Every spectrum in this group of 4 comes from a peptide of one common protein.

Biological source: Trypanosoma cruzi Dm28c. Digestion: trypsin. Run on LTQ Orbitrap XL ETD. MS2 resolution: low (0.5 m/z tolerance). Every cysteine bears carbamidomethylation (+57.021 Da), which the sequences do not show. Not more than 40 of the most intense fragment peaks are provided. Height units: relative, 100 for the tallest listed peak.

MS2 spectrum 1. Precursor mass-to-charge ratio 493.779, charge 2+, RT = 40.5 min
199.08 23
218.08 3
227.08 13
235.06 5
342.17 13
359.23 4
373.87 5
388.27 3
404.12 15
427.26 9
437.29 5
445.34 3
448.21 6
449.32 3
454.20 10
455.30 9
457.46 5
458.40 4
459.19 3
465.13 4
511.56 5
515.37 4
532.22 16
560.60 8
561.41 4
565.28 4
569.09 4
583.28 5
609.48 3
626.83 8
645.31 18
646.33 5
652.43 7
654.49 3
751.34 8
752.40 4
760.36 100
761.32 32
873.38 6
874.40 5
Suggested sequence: LLDIQGEAK
Certainty: 99%
Matched peaks:
- y2, 218.08
- y4, 404.12
- y5, 532.22
- y6, 645.31
- y7, 760.36
- y8, 873.38
- b2, 227.08
- b3, 342.17
- b5, 583.28
- b5-H2O, 565.28
- b7-H2O, 751.34
- a2, 199.08
- a4, 427.26
- y6 isotope, 646.33
- y7 isotope, 761.32

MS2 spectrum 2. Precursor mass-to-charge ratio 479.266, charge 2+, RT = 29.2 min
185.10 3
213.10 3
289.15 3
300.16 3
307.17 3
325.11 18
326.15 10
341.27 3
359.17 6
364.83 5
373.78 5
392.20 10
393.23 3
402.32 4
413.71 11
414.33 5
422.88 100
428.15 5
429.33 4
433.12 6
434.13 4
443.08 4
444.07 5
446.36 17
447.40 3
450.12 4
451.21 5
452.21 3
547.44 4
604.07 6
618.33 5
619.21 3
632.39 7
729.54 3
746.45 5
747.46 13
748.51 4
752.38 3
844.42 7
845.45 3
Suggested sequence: LPDSVPTTK
Certainty: 98%
Matched peaks:
- y4, 446.36
- y6, 632.39
- y7, 747.46
- y8, 844.42
- y8++, 422.88
- b3, 326.15
- y8-H2O++, 413.71
- y4 isotope, 447.40
- y7 isotope, 748.51
- y8 isotope, 845.45

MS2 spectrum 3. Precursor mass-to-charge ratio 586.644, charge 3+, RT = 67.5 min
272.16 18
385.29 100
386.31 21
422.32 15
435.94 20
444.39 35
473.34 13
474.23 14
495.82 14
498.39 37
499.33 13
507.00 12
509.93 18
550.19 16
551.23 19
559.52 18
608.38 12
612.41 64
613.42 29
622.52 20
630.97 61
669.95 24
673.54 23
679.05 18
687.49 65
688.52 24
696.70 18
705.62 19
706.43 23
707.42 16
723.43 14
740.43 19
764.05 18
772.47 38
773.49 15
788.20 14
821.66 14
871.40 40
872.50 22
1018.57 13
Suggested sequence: VDLCHFVFQNILPR
Certainty: 99%
Matched peaks:
- y2, 272.16
- y3, 385.29
- y4, 498.39
- y5, 612.41
- y6, 740.43
- y7++, 444.39
- y12++, 772.47
- b7, 871.40
- b8, 1018.57
- b8++, 509.93
- b10++, 630.97
- b11++, 687.49
- y6-NH3, 723.43
- y3 isotope, 386.31
- y4 isotope, 499.33
- y5 isotope, 613.42
- b7 isotope, 872.50

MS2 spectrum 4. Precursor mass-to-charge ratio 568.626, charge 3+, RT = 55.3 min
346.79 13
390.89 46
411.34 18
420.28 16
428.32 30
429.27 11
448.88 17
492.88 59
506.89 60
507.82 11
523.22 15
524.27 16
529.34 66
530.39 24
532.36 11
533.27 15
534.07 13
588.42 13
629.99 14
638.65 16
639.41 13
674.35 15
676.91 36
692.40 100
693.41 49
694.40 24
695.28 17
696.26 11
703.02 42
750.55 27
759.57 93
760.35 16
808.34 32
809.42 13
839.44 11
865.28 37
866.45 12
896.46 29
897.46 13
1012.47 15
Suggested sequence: DALEHEIGFYTPIAK
Certainty: 99%
Matched peaks:
- y4, 428.32
- y5, 529.34
- y6, 692.40
- y6++, 346.79
- y7, 839.44
- y7++, 420.28
- y8, 896.46
- y8++, 448.88
- y12++, 703.02
- y13++, 759.57
- b7, 808.34
- b8, 865.28
- b9, 1012.47
- b9++, 506.89
- b10++, 588.42
- y6-H2O, 674.35
- y13-H2O++, 750.55
- y7-H2O++ or y4-NH3, 411.34
- y11++ or b11++, 638.65
- y5 isotope, 530.39
- y6 isotope, 693.41
- b7 isotope, 809.42
- b8 isotope, 866.45
- y8 isotope, 897.46

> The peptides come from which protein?
Acyl-CoA dehydrogenase (TCDM_06407, V5DCV2).

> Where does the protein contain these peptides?
LPDSVPTTK (241-249), LLDIQGEAK (394-402), DALEHEIGFYTPIAK (408-422), VDLCHFVFQNILPR (586-599).

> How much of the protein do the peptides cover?
That is 47 of 624 residues, so 8%.